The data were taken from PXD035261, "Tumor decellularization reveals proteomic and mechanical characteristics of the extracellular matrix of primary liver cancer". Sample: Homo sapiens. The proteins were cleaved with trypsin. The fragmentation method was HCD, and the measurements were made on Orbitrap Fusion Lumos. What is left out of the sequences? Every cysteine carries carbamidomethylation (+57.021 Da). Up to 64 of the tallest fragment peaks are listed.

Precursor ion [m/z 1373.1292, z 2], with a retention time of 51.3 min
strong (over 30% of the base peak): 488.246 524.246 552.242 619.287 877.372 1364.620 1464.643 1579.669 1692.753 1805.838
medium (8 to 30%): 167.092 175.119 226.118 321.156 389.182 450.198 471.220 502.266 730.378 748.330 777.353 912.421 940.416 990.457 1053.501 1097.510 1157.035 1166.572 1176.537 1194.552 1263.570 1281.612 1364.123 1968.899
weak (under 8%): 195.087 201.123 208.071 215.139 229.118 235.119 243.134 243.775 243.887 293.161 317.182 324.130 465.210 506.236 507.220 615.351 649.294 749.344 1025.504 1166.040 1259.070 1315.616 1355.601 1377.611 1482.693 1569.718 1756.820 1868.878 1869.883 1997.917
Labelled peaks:
167.092: internal GH-CO
175.119: y1
195.087: internal GH
201.123: a2
215.139: internal LE-CO
226.118: internal PQ
229.118: b2
235.119: internal HP
243.134: internal LE
324.130: internal EGH
389.182: internal PQY
471.220: y4-NH3
488.246: y4
502.266: internal PQYL
524.246: a5
552.242: b5
615.351: internal PQYLL
619.287: y5
649.294: b6
730.378: internal PQYLLD
748.330: y6
777.353: b7
877.372: y7
912.421: a8
940.416: b8
990.457: y8
1025.504: a9
1053.501: b9
1097.510: y18^2
1157.035: y19-H2O^2
1166.040: y19^2
1176.537: y9
1194.552: y20^2
1259.070: y21^2
1263.570: y10
1281.612: b11
1315.616: y22^2
1364.123: prec-H2O^2
1364.620: prec-NH3^2
1377.611: y11
1464.643: y12
1482.693: b13
1569.718: b14
1579.669: y13
1692.753: y14
1805.838: y15
1868.878: b16
1869.883: b16+i
1968.899: y16
1997.917: b17
Best candidate: DLEGHPQYLLDSNSWIEEMPSER (near certain)
Modifications: none; Mass error: +1.8 ppm; Cleavages seen: 20 of 22; Order not shown by the fragments: P20-E22